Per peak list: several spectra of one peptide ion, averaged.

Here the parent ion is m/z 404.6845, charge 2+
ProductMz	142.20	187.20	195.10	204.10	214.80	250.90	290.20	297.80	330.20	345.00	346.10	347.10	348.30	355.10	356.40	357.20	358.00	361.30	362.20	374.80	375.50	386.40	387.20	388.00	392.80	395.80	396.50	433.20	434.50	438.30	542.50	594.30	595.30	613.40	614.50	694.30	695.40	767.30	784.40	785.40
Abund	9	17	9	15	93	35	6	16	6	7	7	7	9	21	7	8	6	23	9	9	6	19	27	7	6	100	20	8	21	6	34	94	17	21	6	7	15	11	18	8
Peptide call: ITC(+57.02)SGDR, 0.99
Chemical formula: C30H53N11O13S | Theoretical neutral mass: 807.3545 Da | Matched intensity: 40% | Organism: Gallus gallus | Order not fixed by the main ion series: S4-G5, D6-R7
Explained peaks:
290.20 → y2
434.50 → y4
594.30 → y5
297.80 → y5^2+
695.40 → y6
348.30 → y6^2+
330.20 → y3-NH3
357.20 → b3-H2O
187.20 → a2
395.80 → precursor-H2O^2+
595.30 → y5 M+1

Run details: Derived from Gallus gallus. Fragmentation | CID. The fragment scans are low resolution (about ±0.5 m/z).